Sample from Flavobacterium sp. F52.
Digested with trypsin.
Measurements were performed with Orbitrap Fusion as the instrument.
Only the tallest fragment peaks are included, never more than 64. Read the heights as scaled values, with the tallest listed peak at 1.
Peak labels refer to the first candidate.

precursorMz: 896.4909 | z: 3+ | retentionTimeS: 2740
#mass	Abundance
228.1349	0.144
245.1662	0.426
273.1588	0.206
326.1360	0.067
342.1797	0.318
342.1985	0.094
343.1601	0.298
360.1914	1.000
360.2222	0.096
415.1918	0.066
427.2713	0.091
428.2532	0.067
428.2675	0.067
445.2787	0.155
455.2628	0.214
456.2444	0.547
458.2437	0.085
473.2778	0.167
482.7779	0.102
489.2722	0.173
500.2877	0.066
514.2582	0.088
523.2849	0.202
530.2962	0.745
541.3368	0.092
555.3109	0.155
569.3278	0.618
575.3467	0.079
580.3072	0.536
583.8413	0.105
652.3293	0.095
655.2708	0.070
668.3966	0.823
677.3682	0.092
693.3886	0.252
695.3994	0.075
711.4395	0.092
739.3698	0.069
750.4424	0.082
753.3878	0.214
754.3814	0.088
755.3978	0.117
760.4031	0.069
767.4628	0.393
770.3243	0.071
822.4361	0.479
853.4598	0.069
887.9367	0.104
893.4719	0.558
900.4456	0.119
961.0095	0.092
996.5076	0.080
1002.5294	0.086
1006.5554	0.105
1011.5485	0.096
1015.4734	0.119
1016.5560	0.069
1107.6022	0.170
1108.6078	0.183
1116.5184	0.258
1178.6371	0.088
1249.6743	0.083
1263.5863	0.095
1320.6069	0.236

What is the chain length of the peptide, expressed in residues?
28 residues.

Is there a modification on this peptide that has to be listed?
None.

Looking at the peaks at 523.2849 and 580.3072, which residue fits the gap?
The interval measures 57.0223 and matches glycine (G), residue mass 57.0215.

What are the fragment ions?
668.3966 b6
569.3278 b5
893.4719 y8
456.2444 b4
580.3072 y5
822.4361 y7
767.4628 b7
343.1601 b3
693.3886 y6
523.2849 y4
1108.6078 y10+i
1107.6022 y10
228.1349 b2
1006.5554 y9
360.2222 y3
342.1985 int(LDI)
541.3368 a5
961.0095 y21²⁺
1178.6371 y11
1249.6743 y12
750.4424 b7-NH3
853.4598 y18²⁺
326.1360 b3-NH3

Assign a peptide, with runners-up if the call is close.
NLDIIVVGTGLAGGSAAATLAELGYNVK (very strong)

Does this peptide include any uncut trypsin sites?
No, none.